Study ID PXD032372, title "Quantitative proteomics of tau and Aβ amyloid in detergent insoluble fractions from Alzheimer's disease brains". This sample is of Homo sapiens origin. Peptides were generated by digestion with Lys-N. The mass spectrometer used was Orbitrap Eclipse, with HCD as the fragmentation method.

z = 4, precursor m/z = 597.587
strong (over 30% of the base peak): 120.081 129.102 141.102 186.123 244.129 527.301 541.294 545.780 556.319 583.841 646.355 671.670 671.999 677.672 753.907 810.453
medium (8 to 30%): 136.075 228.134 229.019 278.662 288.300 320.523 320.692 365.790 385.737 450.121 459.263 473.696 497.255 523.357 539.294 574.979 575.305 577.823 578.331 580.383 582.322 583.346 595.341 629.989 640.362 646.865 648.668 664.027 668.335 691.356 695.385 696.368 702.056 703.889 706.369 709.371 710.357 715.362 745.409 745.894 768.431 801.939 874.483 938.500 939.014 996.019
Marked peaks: 459.263 is y4; 556.319 is y5; 278.662 is y5^2; 385.737 is y7^2; 646.355 is y11^2; 753.907 is y13^2; 810.453 is y14^2; 874.483 is y15^2; 938.500 is y16^2; 664.027 is y17^3; 320.692 is b5^2; 768.431 is b6; 539.294 is y5-NH3; 745.409 is y13-NH3^2; 801.939 is y14-NH3^2
Peptide: K(cam)VLNQQLTNHIRDTLPGLRN
Reliability: 50%
Other possibilities: (cam)-KVLNQQLTNHIRDTLPGLRN 25%; something unlisted 25%
Precursor neutral mass: 2386.319 Da